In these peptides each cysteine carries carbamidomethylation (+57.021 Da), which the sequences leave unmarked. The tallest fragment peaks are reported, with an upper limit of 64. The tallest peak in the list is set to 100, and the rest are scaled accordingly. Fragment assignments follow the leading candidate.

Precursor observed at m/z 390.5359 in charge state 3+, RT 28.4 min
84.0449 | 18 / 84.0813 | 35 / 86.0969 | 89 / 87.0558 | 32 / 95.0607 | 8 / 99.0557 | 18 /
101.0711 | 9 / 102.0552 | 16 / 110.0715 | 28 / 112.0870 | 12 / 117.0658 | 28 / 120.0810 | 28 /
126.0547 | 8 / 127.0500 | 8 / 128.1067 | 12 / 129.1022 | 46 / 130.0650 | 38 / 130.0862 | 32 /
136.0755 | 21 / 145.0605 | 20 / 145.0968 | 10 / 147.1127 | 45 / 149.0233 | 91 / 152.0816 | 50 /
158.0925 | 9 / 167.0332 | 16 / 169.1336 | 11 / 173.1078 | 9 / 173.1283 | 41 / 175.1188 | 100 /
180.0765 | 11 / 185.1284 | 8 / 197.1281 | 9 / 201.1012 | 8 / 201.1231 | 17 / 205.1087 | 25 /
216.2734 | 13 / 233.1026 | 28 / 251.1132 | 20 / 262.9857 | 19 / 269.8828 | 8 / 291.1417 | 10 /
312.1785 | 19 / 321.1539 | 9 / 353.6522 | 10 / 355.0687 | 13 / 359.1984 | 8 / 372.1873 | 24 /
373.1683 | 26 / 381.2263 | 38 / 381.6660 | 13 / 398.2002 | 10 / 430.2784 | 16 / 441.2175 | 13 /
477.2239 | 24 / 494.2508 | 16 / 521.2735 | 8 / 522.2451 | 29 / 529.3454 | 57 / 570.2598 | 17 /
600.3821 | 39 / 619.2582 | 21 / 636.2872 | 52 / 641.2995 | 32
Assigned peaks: y1 175.12, y2 312.18, y3 441.22, y4 570.26, y5 641.30, y5++ 321.15, y9++ 521.27, y1-NH3 158.09, b4-H2O 398.20, a1 101.07, imm. E-H2O 84.04, imm. L/I 86.10, imm. E 102.06, imm. H 110.07, imm. R-NH3 112.09
Sequence: QSLSLAEEHR
Confidence: 99%
PTMs: none
Molecular formula: C48H80N16O18
Intensity explained: 25%
Protein's organism: Mus musculus
Measured neutral mass: 1168.586 Da
Residues the ladder does not order: S2-L5

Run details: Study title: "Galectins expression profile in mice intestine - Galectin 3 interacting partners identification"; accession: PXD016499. The biological material was derived from Mus musculus. Sample conditions: strain: C57BL/6; material: jejunum enterocytes. Enzymatic digestion was performed using trypsin. Fragmented using HCD.